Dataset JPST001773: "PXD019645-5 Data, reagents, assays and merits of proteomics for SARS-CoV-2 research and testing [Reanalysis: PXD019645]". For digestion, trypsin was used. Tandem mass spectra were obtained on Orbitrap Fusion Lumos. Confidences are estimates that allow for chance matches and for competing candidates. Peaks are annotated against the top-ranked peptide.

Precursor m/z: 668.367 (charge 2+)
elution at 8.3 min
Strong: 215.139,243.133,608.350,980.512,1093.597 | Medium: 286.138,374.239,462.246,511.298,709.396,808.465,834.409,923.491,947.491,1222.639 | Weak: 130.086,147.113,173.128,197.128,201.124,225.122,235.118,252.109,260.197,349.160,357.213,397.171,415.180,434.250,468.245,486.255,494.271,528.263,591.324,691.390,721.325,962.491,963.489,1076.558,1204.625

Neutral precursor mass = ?
Mass (neutral) 1334.719 Da, computed as (m/z − 1.00728) × 2.

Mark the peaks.
147.113 is y1 +K, 260.197 is y2 +I, 374.239 is y3 +N, 511.298 is y4 +H, 608.350 is y5 +P, 709.396 is y6 +T, 808.465 is y7 +V, 923.491 is y8 +D, 462.246 is y8++, 980.512 is y9 +G, 1093.597 is y10 +L, 1222.639 is y11 +E, 243.133 is b2 +IE, 528.263 is b5 +LGD, 962.491 is b9, 130.086 is y1-NH3, 357.213 is y3-NH3, 494.271 is y4-NH3, 591.324 is y5-NH3, 691.390 is y6-H2O, 963.489 is y9-NH3, 1204.625 is y11-H2O, 225.122 is b2-H2O, 215.139 is a2, 173.128 is internal VT-CO, 201.124 is internal VT, 235.118 is internal PH, 252.109 is internal HN, 286.138 is internal LGD, 349.160 is internal PHN, 415.180 is internal ELGD

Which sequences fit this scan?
{"IELGDVTPHNIK": 0.99}

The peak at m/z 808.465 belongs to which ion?
m/z 808.465 corresponds to y7, i.e. the last 7 residues (VTPHNIK), charge 1+.

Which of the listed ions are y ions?
y1, y2, y3, y4, y5, y6, y7, y8, y9, y10 and y11.

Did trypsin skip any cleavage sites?
No.

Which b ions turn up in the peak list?
b2, b5 and b9.